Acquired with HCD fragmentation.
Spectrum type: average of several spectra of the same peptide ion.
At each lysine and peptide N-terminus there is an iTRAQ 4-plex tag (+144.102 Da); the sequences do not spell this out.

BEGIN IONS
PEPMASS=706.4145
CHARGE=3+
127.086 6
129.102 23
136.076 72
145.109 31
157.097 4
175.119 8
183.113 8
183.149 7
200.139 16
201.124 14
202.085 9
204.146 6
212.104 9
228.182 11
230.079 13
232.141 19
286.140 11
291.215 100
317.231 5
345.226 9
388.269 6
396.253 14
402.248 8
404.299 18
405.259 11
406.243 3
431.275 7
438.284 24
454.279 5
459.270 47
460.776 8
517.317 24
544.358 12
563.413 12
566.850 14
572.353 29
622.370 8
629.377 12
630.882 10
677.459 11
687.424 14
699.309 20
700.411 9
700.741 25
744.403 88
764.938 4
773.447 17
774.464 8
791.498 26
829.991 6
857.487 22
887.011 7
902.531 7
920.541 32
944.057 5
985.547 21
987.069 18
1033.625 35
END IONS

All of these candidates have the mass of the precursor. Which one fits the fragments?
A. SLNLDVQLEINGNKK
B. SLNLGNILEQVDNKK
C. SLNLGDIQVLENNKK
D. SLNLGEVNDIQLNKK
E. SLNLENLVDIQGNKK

SLNLGDIQVLENNKK, labeled C. How many b and y ions does each candidate match? 10 for A, 11 for B, 23 for C, 13 for D and 10 for E.

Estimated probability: 99%
What each peak is:
cleaved tag	145.109
a1	204.146
b1	232.141
internal LGD	286.140
y1	291.215
a2	317.231
b2	345.226
y4++	396.253
a3	431.275
b3	459.270
y5++	460.776
y6++	517.317
a4	544.358
y2	563.413
y7++	566.850
b4	572.353
y8-NH3++	622.370
b5	629.377
y8++	630.882
y3	677.459
y9++	687.424
prec-H2O+++	700.411
prec-NH3+++	700.741
b6	744.403
y11-NH3++	764.938
y11++	773.447
y4	791.498
y12++	829.991
b7	857.487
y13++	887.011
y5-H2O	902.531
y5	920.541
b8	985.547
y6	1033.625